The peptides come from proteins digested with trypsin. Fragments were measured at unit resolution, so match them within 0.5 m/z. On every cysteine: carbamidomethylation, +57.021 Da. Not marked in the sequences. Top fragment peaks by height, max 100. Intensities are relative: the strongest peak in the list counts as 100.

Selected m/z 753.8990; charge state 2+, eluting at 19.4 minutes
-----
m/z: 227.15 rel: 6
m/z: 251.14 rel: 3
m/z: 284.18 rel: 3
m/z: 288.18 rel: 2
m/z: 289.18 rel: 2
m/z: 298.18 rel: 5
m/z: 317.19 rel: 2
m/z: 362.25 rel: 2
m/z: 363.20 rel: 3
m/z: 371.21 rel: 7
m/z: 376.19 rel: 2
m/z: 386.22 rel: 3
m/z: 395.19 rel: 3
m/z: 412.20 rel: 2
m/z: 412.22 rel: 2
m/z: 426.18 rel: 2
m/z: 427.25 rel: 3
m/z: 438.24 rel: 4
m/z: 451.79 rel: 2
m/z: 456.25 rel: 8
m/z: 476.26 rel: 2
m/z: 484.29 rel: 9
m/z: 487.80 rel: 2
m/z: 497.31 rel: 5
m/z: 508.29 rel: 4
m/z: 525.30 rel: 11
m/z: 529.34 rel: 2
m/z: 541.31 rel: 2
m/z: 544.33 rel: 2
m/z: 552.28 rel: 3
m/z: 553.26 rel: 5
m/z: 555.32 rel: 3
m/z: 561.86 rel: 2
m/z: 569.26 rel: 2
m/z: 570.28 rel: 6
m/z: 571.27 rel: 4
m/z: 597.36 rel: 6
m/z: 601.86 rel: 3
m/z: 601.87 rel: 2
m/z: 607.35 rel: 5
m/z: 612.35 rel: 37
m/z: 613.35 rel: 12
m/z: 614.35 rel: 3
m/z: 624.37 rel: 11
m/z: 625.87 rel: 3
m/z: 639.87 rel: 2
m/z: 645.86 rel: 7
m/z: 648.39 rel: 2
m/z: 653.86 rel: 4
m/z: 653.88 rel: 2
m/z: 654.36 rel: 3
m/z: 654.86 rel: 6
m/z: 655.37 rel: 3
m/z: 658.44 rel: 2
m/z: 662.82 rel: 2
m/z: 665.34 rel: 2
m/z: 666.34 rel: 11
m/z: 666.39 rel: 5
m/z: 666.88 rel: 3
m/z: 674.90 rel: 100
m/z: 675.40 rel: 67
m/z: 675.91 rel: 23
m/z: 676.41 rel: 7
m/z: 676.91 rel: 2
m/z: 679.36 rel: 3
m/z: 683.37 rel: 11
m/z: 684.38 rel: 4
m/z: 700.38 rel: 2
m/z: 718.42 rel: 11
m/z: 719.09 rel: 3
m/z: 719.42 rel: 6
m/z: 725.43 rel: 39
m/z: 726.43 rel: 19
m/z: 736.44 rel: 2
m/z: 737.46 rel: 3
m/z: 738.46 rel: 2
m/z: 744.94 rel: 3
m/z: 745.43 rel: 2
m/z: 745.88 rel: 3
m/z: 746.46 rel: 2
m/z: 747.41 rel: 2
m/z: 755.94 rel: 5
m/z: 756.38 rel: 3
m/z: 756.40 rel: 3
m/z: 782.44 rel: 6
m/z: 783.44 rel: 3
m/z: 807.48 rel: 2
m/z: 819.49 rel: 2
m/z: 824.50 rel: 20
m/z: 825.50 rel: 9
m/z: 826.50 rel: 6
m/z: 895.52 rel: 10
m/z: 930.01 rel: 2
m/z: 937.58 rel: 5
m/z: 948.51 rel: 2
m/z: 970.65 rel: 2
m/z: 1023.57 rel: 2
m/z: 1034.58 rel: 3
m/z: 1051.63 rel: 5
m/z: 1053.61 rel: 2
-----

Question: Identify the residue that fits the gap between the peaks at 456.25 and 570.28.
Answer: Gap 114.03: asparagine (N), residue mass 114.04.

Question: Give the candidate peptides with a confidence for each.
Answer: ASPEANLVLGAISHQ (99%)

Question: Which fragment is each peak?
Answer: 284.18 -> y2; 371.21 -> y3; 438.24 -> b5-18; 456.25 -> b5; 484.29 -> y4; 552.28 -> b6-18; 553.26 -> b6-17; 555.32 -> y5; 570.28 -> b6; 612.35 -> y6; 613.35 -> y6 M+1; 665.34 -> b7-18; 666.34 -> b7-17; 674.90 -> y13^2+; 683.37 -> b7; 684.38 -> b7 M+1; 718.42 -> y14^2+; 725.43 -> y7; 726.43 -> y7 M+1; 782.44 -> b8; 783.44 -> b8 M+1; 807.48 -> y8-17; 824.50 -> y8; 825.50 -> y8 M+1; 895.52 -> b9; 937.58 -> y9; 1023.57 -> b11; 1034.58 -> y10-17; 1051.63 -> y10

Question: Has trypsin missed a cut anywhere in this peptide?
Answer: None.

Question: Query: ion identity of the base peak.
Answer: The ion y13^2+ gives the peak at m/z 674.90; it corresponds to the last 13 residues (PEANLVLGAISHQ), charge 2+.

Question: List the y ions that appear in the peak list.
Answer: y2, y3, y4, y5, y6, y7, y8, y9, y10, y13 and y14.

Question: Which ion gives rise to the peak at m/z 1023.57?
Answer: Peak m/z 1023.57 -> b11: the first 11 residues (ASPEANLVLGA), charge 1+.